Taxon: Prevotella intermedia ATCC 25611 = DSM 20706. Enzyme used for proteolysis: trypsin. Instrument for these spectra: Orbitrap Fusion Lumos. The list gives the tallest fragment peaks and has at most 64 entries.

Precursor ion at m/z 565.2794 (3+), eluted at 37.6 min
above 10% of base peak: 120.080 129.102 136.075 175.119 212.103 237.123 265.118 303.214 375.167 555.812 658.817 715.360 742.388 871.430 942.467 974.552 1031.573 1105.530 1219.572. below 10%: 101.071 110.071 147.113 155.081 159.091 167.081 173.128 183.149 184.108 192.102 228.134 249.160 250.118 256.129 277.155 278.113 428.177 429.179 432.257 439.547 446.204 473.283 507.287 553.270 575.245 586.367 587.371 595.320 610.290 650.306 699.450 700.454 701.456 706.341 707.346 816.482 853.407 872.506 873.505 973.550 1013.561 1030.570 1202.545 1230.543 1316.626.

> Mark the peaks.
m/z 120.080: imm F
m/z 136.075: imm Y
m/z 175.119: y(1)
m/z 184.108: PN-CO internal
m/z 212.103: PN internal
m/z 237.123: a(2)
m/z 249.160: YL-CO internal
m/z 250.118: NY-CO internal
m/z 265.118: b(2)
m/z 277.155: YL internal
m/z 278.113: NY internal
m/z 303.214: y(2)
m/z 375.167: PNY internal
m/z 432.257: y(3)
m/z 439.547: y(10)^3
m/z 446.204: PNYA internal
m/z 553.270: y(8)^2
m/z 575.245: PNYAE internal
m/z 595.320: y(4)
m/z 610.290: y(9)^2
m/z 650.306: y(10)-NH3^2
m/z 658.817: y(10)^2
m/z 715.360: y(11)^2
m/z 742.388: y(5)
m/z 871.430: y(6)
m/z 942.467: y(7)
m/z 1105.530: y(8)
m/z 1202.545: y(9)-NH3
m/z 1219.572: y(9)
m/z 1316.626: y(10)

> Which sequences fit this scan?
TYLPNYAEFYEKR
Probability: 0.99
Other possibilities: none in contention